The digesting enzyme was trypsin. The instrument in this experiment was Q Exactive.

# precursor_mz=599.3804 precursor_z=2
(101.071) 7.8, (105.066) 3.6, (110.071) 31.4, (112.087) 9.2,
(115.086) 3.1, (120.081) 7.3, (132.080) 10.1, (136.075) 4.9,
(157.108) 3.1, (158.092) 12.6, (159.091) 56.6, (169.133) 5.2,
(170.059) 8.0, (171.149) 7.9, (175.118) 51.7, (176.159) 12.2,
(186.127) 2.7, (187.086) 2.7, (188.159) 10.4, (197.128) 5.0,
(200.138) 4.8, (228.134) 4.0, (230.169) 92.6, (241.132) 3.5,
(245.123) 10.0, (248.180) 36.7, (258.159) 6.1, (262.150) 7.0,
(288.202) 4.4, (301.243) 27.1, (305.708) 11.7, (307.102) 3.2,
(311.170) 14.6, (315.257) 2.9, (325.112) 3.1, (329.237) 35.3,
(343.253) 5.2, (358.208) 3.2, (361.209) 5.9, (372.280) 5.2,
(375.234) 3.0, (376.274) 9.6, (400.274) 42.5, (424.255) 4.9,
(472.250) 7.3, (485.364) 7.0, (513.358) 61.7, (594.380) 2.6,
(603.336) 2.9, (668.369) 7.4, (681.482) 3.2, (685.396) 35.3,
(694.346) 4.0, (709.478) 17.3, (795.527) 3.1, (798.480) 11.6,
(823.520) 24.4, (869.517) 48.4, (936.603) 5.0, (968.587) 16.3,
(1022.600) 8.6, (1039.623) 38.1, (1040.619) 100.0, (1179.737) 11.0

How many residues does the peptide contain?
It contains 9 residues.

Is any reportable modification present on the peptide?
Yes, it has a TMT 6/10/11-plex tag on the N-terminus.

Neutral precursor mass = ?
Take the m/z, subtract 1.00728, multiply what remains by 2, and you get 1196.746 Da.

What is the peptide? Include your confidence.
(+229.16)-VALPVNLSR
P(correct): 99%

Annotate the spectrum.
m/z 175.118: y1
m/z 262.150: y2
m/z 375.234: y3
m/z 685.396: y6
m/z 798.480: y7
m/z 869.517: y8
m/z 329.237: b1
m/z 400.274: b2
m/z 513.358: b3
m/z 709.478: b5
m/z 823.520: b6
m/z 936.603: b7
m/z 157.108: y1-H2O
m/z 158.092: y1-NH3
m/z 245.123: y2-NH3
m/z 358.208: y3-NH3
m/z 472.250: y4-NH3
m/z 668.369: y6-NH3
m/z 301.243: a1
m/z 372.280: a2
m/z 485.364: a3
m/z 681.482: a5
m/z 795.527: a6
m/z 169.133: int. PV-CO
m/z 197.128: int. PV
m/z 200.138: int. NL-CO
m/z 228.134: int. NL
m/z 311.170: int. PVN
m/z 424.255: int. LPVN
m/z 112.087: imm. R-NH3
m/z 230.169: intact tag

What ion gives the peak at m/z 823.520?
Assignment for m/z 823.520: b6, i.e. the first 6 residues (VALPVN), charge 1+.